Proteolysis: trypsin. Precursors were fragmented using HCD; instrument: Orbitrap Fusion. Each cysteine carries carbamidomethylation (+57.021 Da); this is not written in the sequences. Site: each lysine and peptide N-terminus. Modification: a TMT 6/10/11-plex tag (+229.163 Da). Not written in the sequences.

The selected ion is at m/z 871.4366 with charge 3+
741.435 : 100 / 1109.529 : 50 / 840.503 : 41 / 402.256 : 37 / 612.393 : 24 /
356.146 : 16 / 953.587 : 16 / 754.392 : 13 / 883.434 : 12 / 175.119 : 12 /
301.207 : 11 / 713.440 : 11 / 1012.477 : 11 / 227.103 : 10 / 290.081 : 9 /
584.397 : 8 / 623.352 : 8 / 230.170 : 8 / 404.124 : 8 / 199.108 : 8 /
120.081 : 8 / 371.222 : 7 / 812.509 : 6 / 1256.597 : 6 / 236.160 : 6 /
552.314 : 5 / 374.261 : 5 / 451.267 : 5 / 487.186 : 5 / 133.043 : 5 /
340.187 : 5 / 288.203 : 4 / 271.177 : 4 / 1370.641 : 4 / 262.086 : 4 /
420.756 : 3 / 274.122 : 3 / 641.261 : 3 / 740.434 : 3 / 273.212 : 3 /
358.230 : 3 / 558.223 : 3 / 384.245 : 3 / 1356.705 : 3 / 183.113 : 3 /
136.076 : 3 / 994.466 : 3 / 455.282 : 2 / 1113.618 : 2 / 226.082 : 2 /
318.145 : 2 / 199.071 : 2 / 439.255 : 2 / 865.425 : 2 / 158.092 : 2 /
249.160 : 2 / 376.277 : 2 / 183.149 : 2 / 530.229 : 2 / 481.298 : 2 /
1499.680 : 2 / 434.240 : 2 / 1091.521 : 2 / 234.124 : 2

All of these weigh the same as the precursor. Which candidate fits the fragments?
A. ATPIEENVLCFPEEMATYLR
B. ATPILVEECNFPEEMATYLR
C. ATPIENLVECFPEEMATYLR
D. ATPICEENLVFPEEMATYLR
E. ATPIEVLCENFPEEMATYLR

Option E.

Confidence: 0.99
Assignments: [(175.119, "y1"), (288.203, "y2"), (451.267, "y3"), (552.314, "y4"), (623.352, "y5"), (754.392, "y6"), (883.434, "y7"), (1012.477, "y8"), (1109.529, "y9"), (1256.597, "y10"), (1370.641, "y11"), (1499.680, "y12"), (301.207, "b1"), (402.256, "b2"), (612.393, "b4"), (741.435, "b5"), (840.503, "b6"), (953.587, "b7"), (1113.618, "b8"), (1356.705, "b10"), (158.092, "y1-NH3"), (271.177, "y2-NH3"), (434.240, "y3-NH3"), (994.466, "y8-H2O"), (1091.521, "y9-H2O"), (384.245, "b2-H2O"), (481.298, "b3-H2O"), (273.212, "a1"), (374.261, "a2"), (584.397, "a4"), (713.440, "a5"), (812.509, "a6"), (865.425, "p-H2O 3+"), (199.108, "internal-TP"), (227.103, "internal-PE"), (262.086, "internal-CE-CO"), (274.122, "internal-LC"), (290.081, "internal-CE"), (340.187, "internal-PIE"), (356.146, "internal-PEE"), (404.124, "internal-CEN"), (439.255, "internal-PIEV"), (487.186, "internal-PEEM"), (558.223, "internal-PEEMA"), (120.081, "immonium F"), (133.043, "immonium C(cam)"), (136.076, "immonium Y"), (230.170, "cleaved tag")]